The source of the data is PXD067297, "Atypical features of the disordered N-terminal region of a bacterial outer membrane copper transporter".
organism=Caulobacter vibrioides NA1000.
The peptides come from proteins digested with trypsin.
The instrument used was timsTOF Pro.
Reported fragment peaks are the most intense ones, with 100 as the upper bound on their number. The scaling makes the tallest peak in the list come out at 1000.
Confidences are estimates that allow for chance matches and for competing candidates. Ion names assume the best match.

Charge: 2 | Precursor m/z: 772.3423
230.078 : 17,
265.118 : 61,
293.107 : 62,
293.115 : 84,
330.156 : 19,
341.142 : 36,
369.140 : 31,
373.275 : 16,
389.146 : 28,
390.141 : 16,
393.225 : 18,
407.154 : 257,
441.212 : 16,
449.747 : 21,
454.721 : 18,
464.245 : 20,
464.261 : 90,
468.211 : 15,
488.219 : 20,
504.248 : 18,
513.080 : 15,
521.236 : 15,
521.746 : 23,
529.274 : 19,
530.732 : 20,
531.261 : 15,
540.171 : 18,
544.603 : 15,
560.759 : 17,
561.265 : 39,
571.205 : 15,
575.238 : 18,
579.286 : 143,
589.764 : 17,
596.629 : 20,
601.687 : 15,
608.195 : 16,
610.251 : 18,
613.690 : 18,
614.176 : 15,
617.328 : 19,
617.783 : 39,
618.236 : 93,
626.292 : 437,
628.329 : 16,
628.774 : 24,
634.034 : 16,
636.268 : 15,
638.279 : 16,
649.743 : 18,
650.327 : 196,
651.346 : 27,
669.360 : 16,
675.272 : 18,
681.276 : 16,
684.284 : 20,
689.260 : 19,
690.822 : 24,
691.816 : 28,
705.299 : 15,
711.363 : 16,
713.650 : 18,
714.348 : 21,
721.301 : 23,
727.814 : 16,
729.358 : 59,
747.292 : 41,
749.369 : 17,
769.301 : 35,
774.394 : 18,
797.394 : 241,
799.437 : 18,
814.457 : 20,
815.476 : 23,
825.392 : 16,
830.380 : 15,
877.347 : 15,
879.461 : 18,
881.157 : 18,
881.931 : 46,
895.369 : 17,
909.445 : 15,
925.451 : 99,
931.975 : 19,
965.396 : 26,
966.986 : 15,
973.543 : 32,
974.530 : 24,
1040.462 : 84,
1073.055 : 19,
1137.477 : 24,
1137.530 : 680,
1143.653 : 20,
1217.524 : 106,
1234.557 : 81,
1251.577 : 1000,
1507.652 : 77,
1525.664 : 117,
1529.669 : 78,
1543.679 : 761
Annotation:
393.23 → y3 +FAR
464.26 → y4 +A
579.29 → y5 +D
650.33 → y6 +A
797.39 → y7 +F
925.45 → y8 +Q
1137.53 → y10 +PD
1251.58 → y11 +N
626.29 → y11++
690.82 → y12++ +E
293.12 → b2 +YE
407.15 → b3 +N
747.29 → b6 +PDQ
965.40 → b8 +FA
454.72 → y8-NH3++
560.76 → y10-NH3++
1234.56 → y11-NH3
617.78 → y11-NH3++
389.15 → b3-H2O
877.35 → b7-NH3
265.12 → a2
1543.68 → precursor
Call: YENPDQFADAFAR - 99%
Modified residues: none
Calculated mass: 1542.6739 Da
Precursor error: -2.5 ppm
Bonds covered: 9 of 12
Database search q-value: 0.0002
Protein match: Catalase-peroxidase (katG, O31066)
Location: 385-397
Observed mass: 1542.670 Da